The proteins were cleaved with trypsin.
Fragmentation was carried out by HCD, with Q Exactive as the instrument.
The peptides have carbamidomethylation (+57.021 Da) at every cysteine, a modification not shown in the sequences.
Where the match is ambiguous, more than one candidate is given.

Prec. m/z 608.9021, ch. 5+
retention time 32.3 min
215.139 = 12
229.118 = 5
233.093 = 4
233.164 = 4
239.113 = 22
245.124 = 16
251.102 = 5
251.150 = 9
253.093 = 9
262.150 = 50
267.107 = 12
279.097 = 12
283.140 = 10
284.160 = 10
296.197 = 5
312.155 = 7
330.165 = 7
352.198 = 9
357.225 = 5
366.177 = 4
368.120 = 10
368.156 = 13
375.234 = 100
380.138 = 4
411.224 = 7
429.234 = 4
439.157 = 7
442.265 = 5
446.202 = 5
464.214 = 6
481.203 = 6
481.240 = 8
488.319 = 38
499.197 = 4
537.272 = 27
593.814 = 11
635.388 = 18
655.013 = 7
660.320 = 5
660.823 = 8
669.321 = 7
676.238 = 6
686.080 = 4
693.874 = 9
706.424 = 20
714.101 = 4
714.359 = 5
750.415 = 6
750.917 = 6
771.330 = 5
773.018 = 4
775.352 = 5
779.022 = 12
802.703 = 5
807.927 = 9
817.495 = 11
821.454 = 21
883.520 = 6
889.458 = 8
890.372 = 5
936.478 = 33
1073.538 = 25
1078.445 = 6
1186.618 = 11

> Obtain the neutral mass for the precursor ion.
First m/z − 1.00728, then × 5: 3039.474 Da.

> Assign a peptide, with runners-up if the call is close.
STLTHEMYDGKYDITVLHDDAFIISR
Match confidence: confident, 99%

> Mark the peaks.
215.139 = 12 [int(TL)]
229.118 = 5 [int(DI)]
233.093 = 4 [?]
233.164 = 4 [?]
239.113 = 22 [int(TH)]
245.124 = 16 [y(2)-NH3]
251.102 = 5 [int(YD-CO)]
251.150 = 9 [int(LH)]
253.093 = 9 [int(HD)]
262.150 = 50 [y(2)]
267.107 = 12 [int(HE)]
279.097 = 12 [int(YD)]
283.140 = 10 [?]
284.160 = 10 [b(3)-H2O]
296.197 = 5 [?]
312.155 = 7 [int(DIT-H2O)]
330.165 = 7 [int(DIT)]
352.198 = 9 [int(LTH)]
357.225 = 5 [y(3)-H2O]
366.177 = 4 [int(LHD)]
368.120 = 10 [int(HDD)]
368.156 = 13 [int(THE)]
375.234 = 100 [y(3)]
380.138 = 4 [?]
411.224 = 7 [?]
429.234 = 4 [y(11)+++]
439.157 = 7 [int(HDDA)]
442.265 = 5 [?]
446.202 = 5 [?]
464.214 = 6 [int(YDGK)]
481.203 = 6 [int(LHDD)]
481.240 = 8 [int(LTHE)]
488.319 = 38 [y(4)]
499.197 = 4 [int(THEM)]
537.272 = 27 [y(9)++]
593.814 = 11 [y(10)++]
635.388 = 18 [y(5)]
655.013 = 7 [y(17)+++]
660.320 = 5 [?]
660.823 = 8 [?]
669.321 = 7 [b(6)]
676.238 = 6 [?]
686.080 = 4 [?]
693.874 = 9 [y(12)++]
706.424 = 20 [y(6)]
714.101 = 4 [?]
714.359 = 5 [?]
750.415 = 6 [y(13)++]
750.917 = 6 [y(13)++ iso1]
771.330 = 5 [b(13)++]
773.018 = 4 [?]
775.352 = 5 [?]
779.022 = 12 [b(20)+++]
802.703 = 5 [b(21)+++]
807.927 = 9 [y(14)++]
817.495 = 11 [?]
821.454 = 21 [y(7)]
883.520 = 6 [?]
889.458 = 8 [y(15)++]
890.372 = 5 [?]
936.478 = 33 [y(8)]
1073.538 = 25 [y(9)]
1078.445 = 6 [b(9)]
1186.618 = 11 [y(10)]

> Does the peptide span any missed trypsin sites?
Missed sites: 1, after K11.